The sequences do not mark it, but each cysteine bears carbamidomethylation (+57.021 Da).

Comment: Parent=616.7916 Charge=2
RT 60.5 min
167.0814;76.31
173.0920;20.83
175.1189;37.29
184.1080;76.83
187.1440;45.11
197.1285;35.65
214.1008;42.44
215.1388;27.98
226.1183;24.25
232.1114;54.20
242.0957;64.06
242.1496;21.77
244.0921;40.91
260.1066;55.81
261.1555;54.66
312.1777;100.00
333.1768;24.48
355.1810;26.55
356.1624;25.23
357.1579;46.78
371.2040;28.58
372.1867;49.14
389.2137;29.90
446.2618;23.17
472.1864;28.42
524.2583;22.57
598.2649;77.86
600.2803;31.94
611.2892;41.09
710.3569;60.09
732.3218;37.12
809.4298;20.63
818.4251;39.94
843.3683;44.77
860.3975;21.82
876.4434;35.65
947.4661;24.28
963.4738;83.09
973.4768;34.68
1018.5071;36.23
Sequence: QMIQDPMQNK - very strong
Modifications: none
Formula: C50H85N15O17S2
Precursor mass error: -0.2 ppm
Bond coverage: 4 of 9
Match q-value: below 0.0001
Source protein: Branched-chain amino acid ABC transporter, periplasmic substrate-binding protein (SPO1846, Q5LSC2)
Protein's organism: Ruegeria pomeroyi
Measured neutral mass: 1231.569 Da
Residues whose order the peaks leave open: Q1-M2, Q4-M7, N9-K10
Peak identities: a2 at 232.11 | b2-H2O at 242.10 | b2 at 260.11 | y2 at 261.16 | b3-H2O at 355.18 | b3-NH3 at 356.16 | int(PMQ) at 357.16 | y3-H2O at 371.20 | y3-NH3 at 372.19 | y3 at 389.21 | int(QDPM) at 472.19 | b5-H2O at 598.26 | y5-NH3 at 600.28 | y7-NH3 at 843.37 | y7 at 860.40 | y8 at 973.48
Probably co-isolated: AGTLNNENDLVVSPDHR, charge 3, m/z 617.64; its peaks: y1 at 175.12 | y2 at 312.18 | y4 at 524.26 | y5 at 611.29 | y6 at 710.36 | y7 at 809.43

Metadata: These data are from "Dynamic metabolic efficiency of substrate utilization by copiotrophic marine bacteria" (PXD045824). The study's record names Alteromonas macleodii and Ruegeria pomeroyi DSS-3. Proteolysis: trypsin. Run on Orbitrap Fusion.